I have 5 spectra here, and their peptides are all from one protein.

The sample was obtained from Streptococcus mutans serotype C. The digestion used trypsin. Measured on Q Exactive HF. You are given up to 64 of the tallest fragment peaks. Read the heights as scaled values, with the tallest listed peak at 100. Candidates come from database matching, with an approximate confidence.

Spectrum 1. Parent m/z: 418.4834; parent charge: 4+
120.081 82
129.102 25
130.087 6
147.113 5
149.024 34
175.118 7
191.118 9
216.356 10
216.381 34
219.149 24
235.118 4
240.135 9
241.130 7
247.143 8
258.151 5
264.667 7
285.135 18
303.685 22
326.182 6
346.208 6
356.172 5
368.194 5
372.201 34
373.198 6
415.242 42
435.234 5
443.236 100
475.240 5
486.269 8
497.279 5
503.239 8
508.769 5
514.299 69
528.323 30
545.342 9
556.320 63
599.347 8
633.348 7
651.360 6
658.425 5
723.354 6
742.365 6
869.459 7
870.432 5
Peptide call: TRNAIVFAFHPAAQK (99%)
Fragment annotation:
120.081 → imm. F
129.102 → y1-H2O
130.087 → y1-NH3
147.113 → y1
219.149 → internal VF-CO
235.118 → internal HP
240.135 → internal PAA
241.130 → b2-NH3
247.143 → internal VF
285.135 → internal FH
326.182 → y6^2
346.208 → y3
356.172 → internal AFH
368.194 → internal PAAQ
372.201 → b3
415.242 → a4
435.234 → y8^2
443.236 → b4
503.239 → internal FAFH
508.769 → y9^2
514.299 → y5
528.323 → a5
556.320 → b5
651.360 → y6
869.459 → y8

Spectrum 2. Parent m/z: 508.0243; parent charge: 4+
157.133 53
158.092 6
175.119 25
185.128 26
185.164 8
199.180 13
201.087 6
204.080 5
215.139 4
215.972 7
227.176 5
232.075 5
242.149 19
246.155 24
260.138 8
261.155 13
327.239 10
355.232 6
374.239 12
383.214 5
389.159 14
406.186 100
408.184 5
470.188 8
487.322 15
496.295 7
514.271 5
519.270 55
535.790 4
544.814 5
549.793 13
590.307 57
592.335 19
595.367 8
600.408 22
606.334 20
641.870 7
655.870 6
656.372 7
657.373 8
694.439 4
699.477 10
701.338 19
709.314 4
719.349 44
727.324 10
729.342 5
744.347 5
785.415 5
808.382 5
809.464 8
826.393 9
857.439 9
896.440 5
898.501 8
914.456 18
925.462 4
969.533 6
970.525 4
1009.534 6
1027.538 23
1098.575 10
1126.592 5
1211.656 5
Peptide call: ALGLKGKDDAELVEALC[+57.0215]AR (99%)
Fragment annotation:
157.133 → a2
158.092 → y1-NH3
175.119 → y1
185.128 → b2
201.087 → internal AE
204.080 → internal C[+57.0215]A-CO
232.075 → internal C[+57.0215]A
242.149 → b3
246.155 → y2
260.138 → y4^2
327.239 → a4
355.232 → b4
389.159 → y3-NH3
406.186 → y3
519.270 → y4
549.793 → b11^2
590.307 → y5
606.334 → b12^2
655.870 → b13^2
656.372 → b13^2 iso1
701.338 → y6-H2O
719.349 → y6
898.501 → b9
969.533 → b10
1098.575 → b11
1211.656 → b12
Another precursor seems to contribute: EKPEAGDVVILLGGK [z=3] - y3 261.155, y4 374.239, y5 487.322, y6 600.408, y7 699.477, b7 727.324, b8 826.393, b9 925.462

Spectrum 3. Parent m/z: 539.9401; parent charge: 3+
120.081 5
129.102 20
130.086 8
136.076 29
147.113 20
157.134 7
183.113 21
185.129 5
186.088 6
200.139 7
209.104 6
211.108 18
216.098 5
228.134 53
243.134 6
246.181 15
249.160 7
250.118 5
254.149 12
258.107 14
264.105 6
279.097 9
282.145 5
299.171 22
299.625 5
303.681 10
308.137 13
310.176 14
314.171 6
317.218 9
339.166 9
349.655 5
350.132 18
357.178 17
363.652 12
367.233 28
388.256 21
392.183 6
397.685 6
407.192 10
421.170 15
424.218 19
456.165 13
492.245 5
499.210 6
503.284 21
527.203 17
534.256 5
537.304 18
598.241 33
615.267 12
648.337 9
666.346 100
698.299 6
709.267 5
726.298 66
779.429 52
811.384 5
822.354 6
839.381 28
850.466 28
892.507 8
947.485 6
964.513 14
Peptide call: C[+57.0215]SAHAAQILYDAAVK (99%)
Fragment annotation:
129.102 → y1-H2O
130.086 → y1-NH3
136.076 → imm. Y
147.113 → y1
209.104 → internal AH
246.181 → y2
258.107 → internal DAA
264.105 → b5^2
279.097 → internal YD
299.625 → b6^2
317.218 → y3
350.132 → internal YDA
357.178 → internal DAAV
363.652 → b7^2
388.256 → y4
392.183 → internal LYD
421.170 → internal YDAA
456.165 → b4
499.210 → a5
503.284 → y5
527.203 → b5
537.304 → y10-H2O^2
598.241 → b6
648.337 → y6-H2O
666.346 → y6
698.299 → a7
709.267 → b7-NH3
726.298 → b7
779.429 → y7
811.384 → a8
822.354 → b8-NH3
839.381 → b8
892.507 → y8

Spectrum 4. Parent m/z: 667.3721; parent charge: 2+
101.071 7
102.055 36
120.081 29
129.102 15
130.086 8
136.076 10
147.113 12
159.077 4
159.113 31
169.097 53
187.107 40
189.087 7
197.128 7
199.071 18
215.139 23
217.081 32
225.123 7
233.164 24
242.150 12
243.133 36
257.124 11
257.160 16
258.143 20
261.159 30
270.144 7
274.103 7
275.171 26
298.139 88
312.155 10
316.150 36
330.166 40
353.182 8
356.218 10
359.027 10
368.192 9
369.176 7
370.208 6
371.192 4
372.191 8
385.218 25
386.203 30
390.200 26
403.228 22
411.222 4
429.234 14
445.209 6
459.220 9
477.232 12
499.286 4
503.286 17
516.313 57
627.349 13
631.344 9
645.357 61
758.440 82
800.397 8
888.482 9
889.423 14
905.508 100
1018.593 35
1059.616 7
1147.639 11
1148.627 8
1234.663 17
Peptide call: VSELFLELQQK (99%)
Fragment annotation:
101.071 → imm. Q
102.055 → imm. E
120.081 → imm. F
129.102 → y1-H2O
130.086 → y1-NH3
147.113 → y1
159.113 → a2
169.097 → b2-H2O
187.107 → b2
189.087 → internal SE-CO
199.071 → internal SE-H2O
215.139 → internal EL-CO
217.081 → internal SE
225.123 → internal EL-H2O
233.164 → internal LF-CO
242.150 → internal LQ
243.133 → internal EL
257.124 → internal QQ
257.160 → y2-H2O
258.143 → y2-NH3
261.159 → internal LF
275.171 → y2
298.139 → b3-H2O
312.155 → internal SEL-H2O
316.150 → b3
330.166 → internal SEL
353.182 → internal ELQ-H2O
356.218 → internal LEL
370.208 → internal LQQ
371.192 → internal ELQ
372.191 → internal ELF-H2O
385.218 → y3-H2O
386.203 → y3-NH3
390.200 → internal ELF
403.228 → y3
411.222 → b4-H2O
429.234 → b4
477.232 → internal SELF
499.286 → y4-NH3
503.286 → internal ELFL
516.313 → y4
627.349 → y5-H2O
645.357 → y5
758.440 → y6
888.482 → y7-NH3
905.508 → y7
1018.593 → y8
1147.639 → y9
1234.663 → y10

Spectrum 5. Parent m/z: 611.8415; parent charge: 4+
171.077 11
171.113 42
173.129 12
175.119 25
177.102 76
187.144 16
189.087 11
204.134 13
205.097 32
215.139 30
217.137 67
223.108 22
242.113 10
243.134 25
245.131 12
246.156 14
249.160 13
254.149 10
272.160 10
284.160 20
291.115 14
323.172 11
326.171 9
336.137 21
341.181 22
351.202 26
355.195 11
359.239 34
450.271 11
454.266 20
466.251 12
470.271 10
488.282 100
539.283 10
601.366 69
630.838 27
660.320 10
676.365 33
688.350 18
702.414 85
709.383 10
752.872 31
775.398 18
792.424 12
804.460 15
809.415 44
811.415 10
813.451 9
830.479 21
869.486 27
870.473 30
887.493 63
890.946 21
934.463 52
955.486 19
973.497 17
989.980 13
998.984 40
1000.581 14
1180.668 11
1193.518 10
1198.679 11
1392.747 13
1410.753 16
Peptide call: VATSIYGTIKPDPTLGQTIEIAR (99%)
Fragment annotation:
171.077 → internal TS-H2O
171.113 → b2
175.119 → y1
187.144 → internal TI-CO
189.087 → internal TS
215.139 → internal TI
243.134 → internal IE
246.156 → y2
254.149 → b3-H2O
272.160 → b3
341.181 → b4-H2O
359.239 → y3
454.266 → b5-H2O
470.271 → y4-H2O
488.282 → y4
601.366 → y5
702.414 → y6
775.398 → b8-H2O
813.451 → y7-NH3
830.479 → y7
869.486 → y8-H2O
870.473 → y8-NH3
887.493 → y8
1000.581 → y9
1180.668 → y11-H2O
1198.679 → y11
1392.747 → y13-H2O
1410.753 → y13

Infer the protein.
Aldehyde-alcohol dehydrogenase (adhE, A0AAX1K2M4).

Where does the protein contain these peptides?
TRNAIVFAFHPAAQK (141-155), CSAHAAQILYDAAVK (156-170), VATSIYGTIKPDPTLGQTIEIAR (519-541), VSELFLELQQK (587-597), ALGLKGKDDAELVEALCAR (810-828).

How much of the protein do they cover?
9% of the protein: 83 of 889 residues.